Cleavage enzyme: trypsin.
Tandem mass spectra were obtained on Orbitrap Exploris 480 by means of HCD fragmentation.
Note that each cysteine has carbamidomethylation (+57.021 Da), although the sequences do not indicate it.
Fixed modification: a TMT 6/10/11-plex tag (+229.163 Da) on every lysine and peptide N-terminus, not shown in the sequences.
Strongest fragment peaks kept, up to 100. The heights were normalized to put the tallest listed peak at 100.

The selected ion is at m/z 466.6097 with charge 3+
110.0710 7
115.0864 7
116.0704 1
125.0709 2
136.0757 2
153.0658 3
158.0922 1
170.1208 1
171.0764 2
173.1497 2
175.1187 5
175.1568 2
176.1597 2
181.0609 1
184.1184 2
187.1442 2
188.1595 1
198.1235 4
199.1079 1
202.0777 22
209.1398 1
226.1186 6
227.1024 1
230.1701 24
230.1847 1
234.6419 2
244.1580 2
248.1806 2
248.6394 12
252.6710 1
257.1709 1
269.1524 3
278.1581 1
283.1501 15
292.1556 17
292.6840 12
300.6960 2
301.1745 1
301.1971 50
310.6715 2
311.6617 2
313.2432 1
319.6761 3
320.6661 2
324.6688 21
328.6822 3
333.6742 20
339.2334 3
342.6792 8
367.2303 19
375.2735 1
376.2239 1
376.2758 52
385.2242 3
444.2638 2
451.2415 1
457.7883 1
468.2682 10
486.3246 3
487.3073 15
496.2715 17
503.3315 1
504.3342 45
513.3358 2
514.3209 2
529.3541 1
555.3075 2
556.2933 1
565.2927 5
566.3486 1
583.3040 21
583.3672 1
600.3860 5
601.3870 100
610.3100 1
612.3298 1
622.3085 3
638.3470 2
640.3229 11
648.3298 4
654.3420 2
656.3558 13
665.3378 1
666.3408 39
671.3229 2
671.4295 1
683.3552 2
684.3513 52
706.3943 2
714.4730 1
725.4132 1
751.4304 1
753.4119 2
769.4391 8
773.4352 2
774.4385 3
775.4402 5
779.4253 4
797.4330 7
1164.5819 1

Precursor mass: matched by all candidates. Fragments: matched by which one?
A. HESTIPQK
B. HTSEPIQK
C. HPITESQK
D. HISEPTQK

A = HESTIPQK.

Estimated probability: 99%
Fragment matches: 601.3870 (y3) | 684.3513 (b4) | 376.2758 (y1) | 301.1971 (y3²⁺) | 504.3342 (y2) | 666.3408 (b4-H2O) | 230.1701 (whole tag) | 583.3040 (b3) | 333.6742 (b4-H2O²⁺) | 367.2303 (b1) | 496.2715 (b2) | 292.1556 (b3²⁺) | 283.1501 (b3-H2O²⁺) | 487.3073 (y2-NH3) | 656.3558 (a4) | 292.6840 (y3-NH3²⁺) | 248.6394 (b2²⁺) | 769.4391 (a5) | 342.6792 (b4²⁺) | 110.0710 (Imm-H) | 797.4330 (b5) | 226.1186 (PQ internal) | 565.2927 (b3-H2O) | 198.1235 (PQ-CO internal) | 779.4253 (b5-H2O) | 339.2334 (a1) | 486.3246 (y2-H2O) | 184.1184 (b1²⁺) | 555.3075 (a3) | 244.1580 (y2-NH3²⁺) | 714.4730 (y4) | 252.6710 (y2²⁺)